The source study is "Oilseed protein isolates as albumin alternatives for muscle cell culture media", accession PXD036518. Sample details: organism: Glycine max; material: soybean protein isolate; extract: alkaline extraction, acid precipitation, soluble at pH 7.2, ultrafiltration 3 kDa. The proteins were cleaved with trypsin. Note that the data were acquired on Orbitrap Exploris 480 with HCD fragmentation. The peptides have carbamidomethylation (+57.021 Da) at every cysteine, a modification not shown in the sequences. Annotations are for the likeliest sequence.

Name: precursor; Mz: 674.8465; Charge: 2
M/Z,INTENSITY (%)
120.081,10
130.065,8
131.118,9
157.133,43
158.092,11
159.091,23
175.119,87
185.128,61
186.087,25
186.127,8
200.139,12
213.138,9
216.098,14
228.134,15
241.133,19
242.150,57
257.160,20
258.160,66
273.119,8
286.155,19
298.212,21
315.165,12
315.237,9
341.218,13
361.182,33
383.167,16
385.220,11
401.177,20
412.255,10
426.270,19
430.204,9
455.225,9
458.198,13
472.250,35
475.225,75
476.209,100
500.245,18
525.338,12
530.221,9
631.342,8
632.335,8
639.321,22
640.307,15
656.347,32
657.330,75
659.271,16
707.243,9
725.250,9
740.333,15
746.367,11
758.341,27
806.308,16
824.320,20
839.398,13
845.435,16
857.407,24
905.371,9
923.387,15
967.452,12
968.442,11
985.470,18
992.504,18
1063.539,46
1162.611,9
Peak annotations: immonium F at 120.081 | immonium W at 159.091 | y2-H2O at 257.160 | a2 at 258.160 | b2 at 286.155 | y5 at 631.342 | y6 at 746.367 | y7 at 845.435 | y8 at 992.504 | y9 at 1063.539 | y10 at 1162.611
Candidate: WVAFVDNEIQK
Assignment confidence: confident
Formula: C63H93N15O18 | Error: -2.9 ppm | Share of listed intensity explained: 17% | Observed mass: 1347.678 Da